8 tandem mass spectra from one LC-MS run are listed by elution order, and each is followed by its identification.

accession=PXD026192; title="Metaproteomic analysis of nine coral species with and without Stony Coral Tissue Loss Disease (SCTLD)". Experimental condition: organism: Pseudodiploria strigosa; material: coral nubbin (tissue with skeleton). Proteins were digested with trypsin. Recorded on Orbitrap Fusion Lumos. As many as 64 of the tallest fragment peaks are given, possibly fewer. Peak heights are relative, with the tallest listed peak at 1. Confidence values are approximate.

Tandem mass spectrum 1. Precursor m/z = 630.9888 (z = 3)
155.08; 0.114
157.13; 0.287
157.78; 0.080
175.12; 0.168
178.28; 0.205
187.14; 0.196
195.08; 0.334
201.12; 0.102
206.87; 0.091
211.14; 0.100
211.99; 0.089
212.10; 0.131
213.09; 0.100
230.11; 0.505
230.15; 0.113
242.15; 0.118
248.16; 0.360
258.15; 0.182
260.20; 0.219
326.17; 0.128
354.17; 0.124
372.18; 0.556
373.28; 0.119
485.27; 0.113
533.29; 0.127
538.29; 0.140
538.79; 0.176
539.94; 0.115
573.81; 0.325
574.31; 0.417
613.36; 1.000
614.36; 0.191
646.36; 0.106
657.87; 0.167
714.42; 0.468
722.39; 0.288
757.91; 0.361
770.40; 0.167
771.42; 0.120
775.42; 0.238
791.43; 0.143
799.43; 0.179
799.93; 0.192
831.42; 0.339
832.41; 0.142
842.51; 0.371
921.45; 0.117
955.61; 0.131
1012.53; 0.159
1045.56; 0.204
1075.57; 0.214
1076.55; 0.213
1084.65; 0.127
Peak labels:
* 613.36 = y5
* 714.42 = y6
* 842.51 = y7
* 955.61 = y8
* 1084.65 = y9
* 657.87 = y11++
* 722.39 = y12++
* 757.91 = y13++
* 831.42 = y14++
* 230.11 = b2
* 258.15 = y2-NH3
* 799.43 = y14-CH4SO++
* 212.10 = b2-H2O
* 213.09 = b2-NH3
* 354.17 = int EEI-H2O
* 372.18 = int EEI
* 799.93 = y14-CH4SO++ 13C
Match: TQM[Oxidation]AETEEIKTPLQQK
Estimated confidence: 99%
Modified residues: oxidation on M3
Calculated monoisotopic mass: 1889.9404 Da
Precursor mass error: +2.2 ppm
Bond coverage: 9 of 15
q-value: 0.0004
Order not fixed by the main ion series: T1-Q2, T6-E7, P12-K16

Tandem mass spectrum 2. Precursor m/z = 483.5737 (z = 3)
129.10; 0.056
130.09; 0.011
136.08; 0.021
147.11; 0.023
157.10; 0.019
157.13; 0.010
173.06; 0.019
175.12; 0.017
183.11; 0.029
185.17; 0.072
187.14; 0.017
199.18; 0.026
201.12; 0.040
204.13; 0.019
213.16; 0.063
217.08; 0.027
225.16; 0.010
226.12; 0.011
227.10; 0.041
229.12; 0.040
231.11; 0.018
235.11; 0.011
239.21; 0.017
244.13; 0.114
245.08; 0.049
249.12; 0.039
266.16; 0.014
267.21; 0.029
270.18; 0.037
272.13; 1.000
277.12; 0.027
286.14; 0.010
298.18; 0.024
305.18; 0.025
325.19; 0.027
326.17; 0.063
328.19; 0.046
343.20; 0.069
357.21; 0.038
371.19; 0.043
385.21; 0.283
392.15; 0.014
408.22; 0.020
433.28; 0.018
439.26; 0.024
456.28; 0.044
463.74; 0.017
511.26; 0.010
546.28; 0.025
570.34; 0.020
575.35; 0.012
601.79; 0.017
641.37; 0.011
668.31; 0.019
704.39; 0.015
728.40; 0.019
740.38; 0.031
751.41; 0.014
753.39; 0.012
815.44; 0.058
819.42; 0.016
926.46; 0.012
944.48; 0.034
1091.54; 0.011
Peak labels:
* 147.11 = y1
* 204.13 = y2
* 305.18 = y3
* 433.28 = y4
* 570.34 = y5
* 641.37 = y6
* 728.40 = y7
* 815.44 = y8
* 408.22 = y8++
* 944.48 = y9
* 1091.54 = y10
* 546.28 = y10++
* 668.31 = y12++
* 229.12 = b2
* 129.10 = y1-H2O
* 130.09 = y1-NH3
* 926.46 = y9-H2O
* 463.74 = y9-H2O++
* 601.79 = y11-H2O++
* 201.12 = a2
Match: LDEFESSAHKTGK
Estimated confidence: 90%
Modified residues: none
Calculated monoisotopic mass: 1447.6943 Da
Precursor mass error: +3.4 ppm
Bond coverage: 12 of 12
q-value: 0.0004
Order not fixed by the main ion series: none

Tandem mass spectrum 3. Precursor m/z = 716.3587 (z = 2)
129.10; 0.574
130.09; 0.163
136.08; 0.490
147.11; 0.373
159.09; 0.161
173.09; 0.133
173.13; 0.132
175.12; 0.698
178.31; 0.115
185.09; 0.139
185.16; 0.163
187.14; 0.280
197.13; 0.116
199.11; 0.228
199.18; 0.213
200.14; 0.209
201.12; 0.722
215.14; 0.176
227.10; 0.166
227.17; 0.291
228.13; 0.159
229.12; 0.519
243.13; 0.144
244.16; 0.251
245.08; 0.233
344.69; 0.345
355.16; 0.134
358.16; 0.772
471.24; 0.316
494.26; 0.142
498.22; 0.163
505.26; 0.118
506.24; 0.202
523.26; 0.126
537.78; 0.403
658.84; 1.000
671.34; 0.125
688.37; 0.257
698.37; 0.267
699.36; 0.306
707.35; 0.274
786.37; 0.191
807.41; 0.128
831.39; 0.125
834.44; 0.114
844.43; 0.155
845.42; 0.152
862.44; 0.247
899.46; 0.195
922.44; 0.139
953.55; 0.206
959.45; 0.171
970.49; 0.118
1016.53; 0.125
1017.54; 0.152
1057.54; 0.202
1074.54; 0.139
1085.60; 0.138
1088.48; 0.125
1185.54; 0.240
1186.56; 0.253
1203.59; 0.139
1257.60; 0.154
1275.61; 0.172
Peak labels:
* 175.12 = y1
* 688.37 = y5
* 494.26 = y8++
* 1074.54 = y9
* 537.78 = y9++
* 1203.59 = y10
* 658.84 = y11++
* 229.12 = b2
* 358.16 = b3
* 671.34 = y5-NH3
* 786.37 = y6-NH3
* 899.46 = y7-NH3
* 970.49 = y8-NH3
* 1186.56 = y10-NH3
* 498.22 = b5-H2O
* 201.12 = a2
* 707.35 = precursor-H2O++
* 215.14 = int LE-CO
* 243.13 = int LE
* 245.08 = int DE
Match: DLESALDEEVRR
Estimated confidence: 99%
Modified residues: none
Calculated monoisotopic mass: 1430.7001 Da
Precursor mass error: +1.9 ppm
Bond coverage: 6 of 11
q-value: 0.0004
Order not fixed by the main ion series: A5-D7, E8-R11

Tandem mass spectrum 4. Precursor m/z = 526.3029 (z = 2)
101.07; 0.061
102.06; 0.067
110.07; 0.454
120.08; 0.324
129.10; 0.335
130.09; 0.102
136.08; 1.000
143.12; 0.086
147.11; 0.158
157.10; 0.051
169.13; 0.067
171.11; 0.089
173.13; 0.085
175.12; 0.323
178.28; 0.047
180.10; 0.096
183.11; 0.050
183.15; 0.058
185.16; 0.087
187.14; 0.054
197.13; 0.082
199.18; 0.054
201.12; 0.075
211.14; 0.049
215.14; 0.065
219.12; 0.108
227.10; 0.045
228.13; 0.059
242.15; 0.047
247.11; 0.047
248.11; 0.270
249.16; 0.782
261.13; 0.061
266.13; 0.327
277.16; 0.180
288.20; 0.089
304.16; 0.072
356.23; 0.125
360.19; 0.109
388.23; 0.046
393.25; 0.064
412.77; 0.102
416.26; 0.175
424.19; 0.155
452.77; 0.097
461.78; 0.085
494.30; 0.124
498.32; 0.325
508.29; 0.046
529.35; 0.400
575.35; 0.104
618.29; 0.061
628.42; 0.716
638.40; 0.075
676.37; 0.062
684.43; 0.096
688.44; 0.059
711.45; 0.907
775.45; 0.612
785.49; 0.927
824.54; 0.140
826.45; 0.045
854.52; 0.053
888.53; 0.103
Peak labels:
* 175.12 = y1
* 288.20 = y2
* 416.26 = y3
* 529.35 = y4
* 628.42 = y5
* 775.45 = y6
* 388.23 = y6++
* 888.53 = y7
* 277.16 = b2
* 424.19 = b3
* 711.45 = y6-CH4SO
* 356.23 = y6-CH4SO++
* 824.54 = y7-CH4SO
* 360.19 = b3-CH4SO
* 249.16 = a2
* 494.30 = precursor-CH4SO++
* 101.07 = Q immonium
* 136.08 = Y immonium
Match: YLM[Oxidation]VLQLR
Estimated confidence: 99%
Modified residues: oxidation on M3
Calculated monoisotopic mass: 1050.5896 Da
Precursor mass error: +1.6 ppm
Bond coverage: 7 of 7
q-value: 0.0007
Order not fixed by the main ion series: none

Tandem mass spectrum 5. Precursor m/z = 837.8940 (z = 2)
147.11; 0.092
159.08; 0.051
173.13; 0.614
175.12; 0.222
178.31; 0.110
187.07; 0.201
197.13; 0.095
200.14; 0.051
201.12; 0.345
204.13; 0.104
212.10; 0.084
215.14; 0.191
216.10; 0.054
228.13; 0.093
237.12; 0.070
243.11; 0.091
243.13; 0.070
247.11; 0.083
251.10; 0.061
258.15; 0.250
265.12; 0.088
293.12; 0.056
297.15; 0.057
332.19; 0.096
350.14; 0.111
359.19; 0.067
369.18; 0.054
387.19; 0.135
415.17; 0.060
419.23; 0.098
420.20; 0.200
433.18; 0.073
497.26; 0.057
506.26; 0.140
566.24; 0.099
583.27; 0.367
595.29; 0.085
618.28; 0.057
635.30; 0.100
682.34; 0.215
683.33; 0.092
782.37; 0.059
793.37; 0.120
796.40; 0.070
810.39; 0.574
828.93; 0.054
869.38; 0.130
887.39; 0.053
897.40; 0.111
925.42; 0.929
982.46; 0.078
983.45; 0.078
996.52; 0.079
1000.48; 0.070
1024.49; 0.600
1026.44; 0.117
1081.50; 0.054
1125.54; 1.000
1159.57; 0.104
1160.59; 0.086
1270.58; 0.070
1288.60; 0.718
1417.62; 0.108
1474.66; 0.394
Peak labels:
* 175.12 = y1
* 420.20 = y4
* 583.27 = y5
* 682.34 = y6
* 810.39 = y7
* 925.42 = y8
* 1024.49 = y9
* 1125.54 = y10
* 1288.60 = y11
* 1474.66 = y13
* 201.12 = b2
* 258.15 = b3
* 387.19 = b4
* 566.24 = y5-NH3
* 1270.58 = y11-H2O
* 369.18 = b4-H2O
* 173.13 = a2
* 159.08 = int GE-CO
* 187.07 = int GE
* 200.14 = int QV-CO
* 228.13 = int QV
* 237.12 = int YT-CO
* 247.11 = int YT-H2O
* 265.12 = int YT
* 293.12 = int EY
* 350.14 = int GEY
Match: SLGEYTVDQVYGGMR
Estimated confidence: 99%
Modified residues: none
Calculated monoisotopic mass: 1673.7719 Da
Precursor mass error: +0.9 ppm
Bond coverage: 11 of 14
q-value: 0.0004
Order not fixed by the main ion series: S1-L2, G12-M14
Likely interfering peptide: EIETYHNLLEGGQEDFESSGAGK, charge 3, m/z 837.39; its peaks: y1 147.11, y2 204.13, b2 243.13, y4 332.19, y5 419.23, y6 506.26, y7 635.30, y8 782.37, b7 887.39, y9 897.40, b8 1000.48, y10 1026.44

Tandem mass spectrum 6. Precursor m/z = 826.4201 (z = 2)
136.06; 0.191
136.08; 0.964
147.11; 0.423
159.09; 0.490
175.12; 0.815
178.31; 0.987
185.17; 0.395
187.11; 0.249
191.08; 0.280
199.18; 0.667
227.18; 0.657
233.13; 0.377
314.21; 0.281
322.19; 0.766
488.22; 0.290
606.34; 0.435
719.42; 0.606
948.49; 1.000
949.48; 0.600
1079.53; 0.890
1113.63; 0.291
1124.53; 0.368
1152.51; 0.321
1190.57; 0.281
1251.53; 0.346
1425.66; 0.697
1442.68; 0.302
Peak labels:
* 175.12 = y1
* 322.19 = y2
* 606.34 = y5
* 719.42 = y6
* 948.49 = y9
* 1079.53 = y10
* 1425.66 = y13
* 227.18 = b2
* 314.21 = b3
* 1190.57 = y11-NH3
* 199.18 = a2
Match: IISMQMGGDLGQVFR
Estimated confidence: 99%
Modified residues: none
Calculated monoisotopic mass: 1650.8222 Da
Precursor mass error: +2.1 ppm
Bond coverage: 8 of 14
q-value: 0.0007
Order not fixed by the main ion series: M4-Q5, G7-D9, G11-V13

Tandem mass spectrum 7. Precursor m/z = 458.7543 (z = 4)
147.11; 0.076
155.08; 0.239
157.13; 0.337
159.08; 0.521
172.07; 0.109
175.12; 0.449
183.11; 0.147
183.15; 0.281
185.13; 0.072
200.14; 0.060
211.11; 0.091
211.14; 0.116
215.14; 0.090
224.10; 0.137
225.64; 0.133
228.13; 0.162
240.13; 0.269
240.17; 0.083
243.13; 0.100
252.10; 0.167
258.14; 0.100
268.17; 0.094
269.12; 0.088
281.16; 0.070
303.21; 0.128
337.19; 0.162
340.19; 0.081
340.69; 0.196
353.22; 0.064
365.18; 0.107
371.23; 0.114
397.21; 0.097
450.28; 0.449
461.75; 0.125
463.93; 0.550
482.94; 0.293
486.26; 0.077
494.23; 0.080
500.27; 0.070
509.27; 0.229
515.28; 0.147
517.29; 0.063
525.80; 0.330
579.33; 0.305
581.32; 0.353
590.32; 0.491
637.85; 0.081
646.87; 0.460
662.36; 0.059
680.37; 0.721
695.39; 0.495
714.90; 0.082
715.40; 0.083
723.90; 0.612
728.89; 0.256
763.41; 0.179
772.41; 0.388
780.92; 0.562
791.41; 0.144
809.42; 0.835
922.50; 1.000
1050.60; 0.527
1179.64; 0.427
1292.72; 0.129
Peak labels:
* 175.12 = y1
* 303.21 = y2
* 450.28 = y3
* 225.64 = y3++
* 579.33 = y4
* 680.37 = y5
* 340.69 = y5++
* 809.42 = y6
* 922.50 = y7
* 461.75 = y7++
* 1050.60 = y8
* 525.80 = y8++
* 1179.64 = y9
* 590.32 = y9++
* 1292.72 = y10
* 646.87 = y10++
* 695.39 = y11++
* 463.93 = y11+++
* 723.90 = y12++
* 482.94 = y12+++
* 780.92 = y13++
* 159.08 = b2
* 281.16 = y4-H2O++
* 662.36 = y5-H2O
* 791.41 = y6-H2O
* 517.29 = y8-NH3++
* 581.32 = y9-H2O++
* 714.90 = y12-H2O++
* 715.40 = y12-NH3++
* 772.41 = y13-NH3++
* 155.08 = int GP
* 157.13 = int AI-CO
* 172.07 = int NG
* 183.15 = int PI-CO
* 185.13 = int AI
* 200.14 = int IN-CO
* 211.14 = int PI
* 215.14 = int IE-CO
* 228.13 = int IN
* 240.13 = int EK-H2O
* 243.13 = int IE
* 258.14 = int EK
* 268.17 = int GPI
* 269.12 = int NGP
* 340.19 = int PIE
* 353.22 = int IEK-H2O
* 371.23 = int IEK
* 397.21 = int GPIE
* 500.27 = int EKLE
Match: SAINGPIEKLETEFKR
Estimated confidence: 99%
Modified residues: none
Calculated monoisotopic mass: 1830.9840 Da
Precursor mass error: +2.3 ppm
Bond coverage: 14 of 15
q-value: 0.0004
Order not fixed by the main ion series: S1-A2

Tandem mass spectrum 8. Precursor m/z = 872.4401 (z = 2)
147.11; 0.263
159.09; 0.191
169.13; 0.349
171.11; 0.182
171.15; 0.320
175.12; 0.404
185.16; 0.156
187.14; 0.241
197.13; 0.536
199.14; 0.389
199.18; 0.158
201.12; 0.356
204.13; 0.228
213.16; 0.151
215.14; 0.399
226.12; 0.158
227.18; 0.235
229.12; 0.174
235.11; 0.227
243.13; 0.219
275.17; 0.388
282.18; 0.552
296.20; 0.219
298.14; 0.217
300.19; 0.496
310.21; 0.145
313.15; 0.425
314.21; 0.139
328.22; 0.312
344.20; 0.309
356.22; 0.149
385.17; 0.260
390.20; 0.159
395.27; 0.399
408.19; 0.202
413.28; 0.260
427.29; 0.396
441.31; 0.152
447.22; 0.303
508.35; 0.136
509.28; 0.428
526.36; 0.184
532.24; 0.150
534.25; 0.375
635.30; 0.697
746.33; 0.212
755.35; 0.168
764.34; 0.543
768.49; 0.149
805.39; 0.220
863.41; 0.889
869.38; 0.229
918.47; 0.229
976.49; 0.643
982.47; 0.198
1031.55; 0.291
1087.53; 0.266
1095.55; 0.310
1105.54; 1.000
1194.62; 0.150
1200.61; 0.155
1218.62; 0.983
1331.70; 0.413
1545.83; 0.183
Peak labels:
* 147.11 = y1
* 408.19 = y3
* 755.35 = y6
* 869.38 = y7
* 982.47 = y8
* 1095.55 = y9
* 1194.62 = y10
* 344.20 = y3-CH4SO
* 805.39 = y7-CH4SO
* 918.47 = y8-CH4SO
* 1031.55 = y9-CH4SO
* 298.14 = b3-H2O
* 385.17 = b4-H2O
* 532.24 = b5-H2O
Match: DSISFVLLNFAEM[Oxidation]NK
Estimated confidence: 90%
Modified residues: oxidation on M13
Calculated monoisotopic mass: 1742.8549 Da
Precursor mass error: +6.1 ppm
Bond coverage: 7 of 14
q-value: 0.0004
Order not fixed by the main ion series: D1-F5, F10-E12, M13-N14